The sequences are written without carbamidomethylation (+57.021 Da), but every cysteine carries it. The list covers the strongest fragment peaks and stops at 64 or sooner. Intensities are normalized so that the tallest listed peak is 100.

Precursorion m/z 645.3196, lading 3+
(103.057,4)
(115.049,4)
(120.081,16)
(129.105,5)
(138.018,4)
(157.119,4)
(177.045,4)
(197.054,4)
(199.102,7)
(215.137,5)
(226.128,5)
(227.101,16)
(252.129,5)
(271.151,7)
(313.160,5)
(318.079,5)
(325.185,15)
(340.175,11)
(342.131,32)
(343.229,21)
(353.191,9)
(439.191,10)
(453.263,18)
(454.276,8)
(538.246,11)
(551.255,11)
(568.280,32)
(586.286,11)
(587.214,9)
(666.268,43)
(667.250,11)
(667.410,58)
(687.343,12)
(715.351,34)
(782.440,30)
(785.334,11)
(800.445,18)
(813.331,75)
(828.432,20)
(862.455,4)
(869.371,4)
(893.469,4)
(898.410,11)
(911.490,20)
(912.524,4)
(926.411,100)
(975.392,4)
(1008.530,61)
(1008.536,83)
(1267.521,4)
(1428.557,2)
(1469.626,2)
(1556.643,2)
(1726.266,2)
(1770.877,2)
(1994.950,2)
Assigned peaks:
- 343.229: y3 +PVK
- 667.410: y6 +PVQ
- 782.440: y7 +D
- 911.490: y8 +E
- 1008.536: y9 +P
- 271.151: b2 +RN
- 666.268: b5 +S(+79.97)ID
- 813.331: b6 +F
- 926.411: b7 +L
- 1267.521: b10 +PED
- 893.469: y8-H2O
- 340.175: b3-H3PO4
- 453.263: b4-H3PO4
- 568.280: b5-H3PO4
- 715.351: b6-H3PO4
- 828.432: b7-H3PO4
- 785.334: a6
- 227.101: int PE
- 325.185: int PVQ
- 342.131: int PED
- 538.246: int PEDPV
- 120.081: Imm-F
Top candidate: RNS(+79.97)IDFLPEDPVQPVK
Match confidence: 99%
PTMs: phosphorylation on S3; Calculated mass: 1932.9346 Da; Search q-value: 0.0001; Measured neutral mass: 1932.937 Da; Residues whose order the peaks leave open: R1-N2, S3-D5, P11-Q13, P14-K16

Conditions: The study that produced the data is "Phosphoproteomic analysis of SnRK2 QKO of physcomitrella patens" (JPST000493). Protease for the digest: trypsin. Acquisition instrument: TripleTOF 5600.